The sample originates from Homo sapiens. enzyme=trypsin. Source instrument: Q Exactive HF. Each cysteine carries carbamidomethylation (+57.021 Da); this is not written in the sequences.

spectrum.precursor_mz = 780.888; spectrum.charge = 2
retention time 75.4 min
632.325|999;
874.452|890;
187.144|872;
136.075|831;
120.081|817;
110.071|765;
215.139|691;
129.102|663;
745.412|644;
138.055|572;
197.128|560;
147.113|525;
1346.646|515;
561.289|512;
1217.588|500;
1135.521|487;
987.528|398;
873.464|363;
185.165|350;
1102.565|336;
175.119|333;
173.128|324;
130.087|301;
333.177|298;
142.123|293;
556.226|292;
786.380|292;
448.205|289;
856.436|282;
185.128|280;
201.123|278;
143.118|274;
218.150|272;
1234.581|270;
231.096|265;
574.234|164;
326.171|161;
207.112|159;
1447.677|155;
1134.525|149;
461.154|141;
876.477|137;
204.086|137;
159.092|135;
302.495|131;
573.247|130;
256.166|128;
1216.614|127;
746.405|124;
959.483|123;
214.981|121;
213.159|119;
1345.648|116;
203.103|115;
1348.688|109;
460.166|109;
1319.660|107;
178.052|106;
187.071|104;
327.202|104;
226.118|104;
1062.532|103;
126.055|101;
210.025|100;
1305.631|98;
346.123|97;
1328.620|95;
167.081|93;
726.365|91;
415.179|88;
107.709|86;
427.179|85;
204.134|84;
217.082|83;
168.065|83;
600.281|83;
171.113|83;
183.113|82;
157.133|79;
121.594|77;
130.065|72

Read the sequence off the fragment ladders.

A neutral mass of 1559.761 Da follows from the precursor at m/z 780.888 with charge 2+.

y fragments, read from the C-terminus, starting with one water and one proton (19.018):
y1 147.113: +128.095 = K
y2 218.150: +71.037 = A
y3 333.177: +115.027 = D
y4 448.205: +115.028 = D
y5 561.289: +113.084 = L/I
y6 632.325: +71.036 = A
y7 745.412: +113.087 = L/I
y8 874.452: +129.040 = a mass that would fit E
y9 987.528: +113.076 = L/I
y10 1102.565: +115.037 = D
y11 1217.588: +115.023 = a mass that would fit D
y12 1346.646: +129.058 = E
y13 1447.677: +101.031 = T
Taking the last y ion from MH+ leaves 113.09 = L/I

b fragments, read from the N-terminus, starting with one proton (1.007):
b2 215.139: +214.132 = possibly L/I + T
b? 574.234: +359.095 = unidentified residues

These singly charged ions give only part of the sequence: LTE{115.023}DL{129.040}LALDDAK. Read L as L or I.

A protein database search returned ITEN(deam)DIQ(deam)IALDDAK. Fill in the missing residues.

115.023: N(deam), 115.027 by calculation
129.040: Q(deam), 129.043 by calculation
Peptide mass: 1559.757 Da (calculated).

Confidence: 99%
Fragment annotation: 129.102 y1-H2O | 130.087 y1-NH3 | 147.113 y1 | 157.133 int(IA-CO) | 185.128 int(IA) | 187.071 int(DA) | 187.144 a2 | 197.128 b2-H2O | 201.123 y2-NH3 | 203.103 int(TE-CO) | 215.139 b2 | 218.150 y2 | 231.096 int(TE) | 326.171 b3-H2O | 333.177 y3 | 346.123 int(TEN(deam)) | 415.179 int(ALDD) | 448.205 y4 | 461.154 int(TEN(deam)D) | 556.226 b5-H2O | 561.289 y5 | 574.234 b5 | 632.325 y6 | 745.412 y7 | 856.436 y8-H2O | 874.452 y8 | 987.528 y9 | 1102.565 y10 | 1217.588 y11 | 1328.620 y12-H2O | 1346.646 y12 | 1447.677 y13